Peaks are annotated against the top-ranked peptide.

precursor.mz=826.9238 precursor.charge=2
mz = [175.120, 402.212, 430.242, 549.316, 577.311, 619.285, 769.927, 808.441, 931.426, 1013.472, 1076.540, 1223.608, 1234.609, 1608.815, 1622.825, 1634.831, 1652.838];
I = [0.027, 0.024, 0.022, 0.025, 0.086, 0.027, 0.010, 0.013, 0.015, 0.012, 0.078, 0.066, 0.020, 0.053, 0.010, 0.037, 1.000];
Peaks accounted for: p = 1652.838; y5 = 577.311; b10 = 1076.540; y11 = 1223.608; y1 = 175.120; y3-NH3 = 402.212; b4 = 430.242; b12 = 1234.609; y9 = 1013.472
Peptide call: TATRPISSFDASPFR (probable)
Chemical formula: C73H113N21O23; Calculated monoisotopic mass: 1651.8318 Da; Share of listed intensity explained: 87%; Bond coverage: 5 of 14; From protein: Actinorhodin polyketide putative beta-ketoacyl synthase 1 (SRIMR7_02395, A0ABY3YSM3); Residues: 37-51; Residues whose order the peaks leave open: T1-R4, P5-I6, S7-D10, A11-S12, P13-F14

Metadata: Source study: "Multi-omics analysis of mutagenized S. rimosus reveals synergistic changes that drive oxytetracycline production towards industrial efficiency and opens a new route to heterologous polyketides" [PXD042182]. The sample was sourced from Streptomyces rimosus subsp. rimosus. The sample: material: cells. For digestion, trypsin was used. Source instrument: Q Exactive HF. Peaks come from MaxQuant's processed lists, in which most multiply charged fragments are given as 1+.